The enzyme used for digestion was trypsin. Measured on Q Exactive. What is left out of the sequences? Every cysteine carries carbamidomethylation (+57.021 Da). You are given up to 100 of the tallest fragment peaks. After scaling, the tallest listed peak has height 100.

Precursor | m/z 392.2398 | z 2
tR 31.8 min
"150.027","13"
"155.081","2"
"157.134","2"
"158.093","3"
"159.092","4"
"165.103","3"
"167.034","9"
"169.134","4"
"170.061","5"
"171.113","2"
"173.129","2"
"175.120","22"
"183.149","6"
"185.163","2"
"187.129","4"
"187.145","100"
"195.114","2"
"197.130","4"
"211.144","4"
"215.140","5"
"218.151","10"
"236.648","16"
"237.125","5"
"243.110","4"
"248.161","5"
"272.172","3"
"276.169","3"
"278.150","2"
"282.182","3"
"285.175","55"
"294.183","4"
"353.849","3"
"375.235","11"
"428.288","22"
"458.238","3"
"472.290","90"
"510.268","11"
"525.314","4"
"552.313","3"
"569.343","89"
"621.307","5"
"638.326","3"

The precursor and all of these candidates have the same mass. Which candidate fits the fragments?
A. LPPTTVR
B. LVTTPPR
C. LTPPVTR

Pick C, LTPPVTR.

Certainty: 0.95
Fragment annotation: 158.093 (y1-17), 175.120 (y1), 187.145 (a2), 195.114 (PP internal), 197.130 (b2-18), 215.140 (b2), 236.648 (y4^2), 276.169 (y2), 285.175 (y5^2), 294.183 (b3-18), 375.235 (y3), 472.290 (y4), 552.313 (y5-17), 569.343 (y5)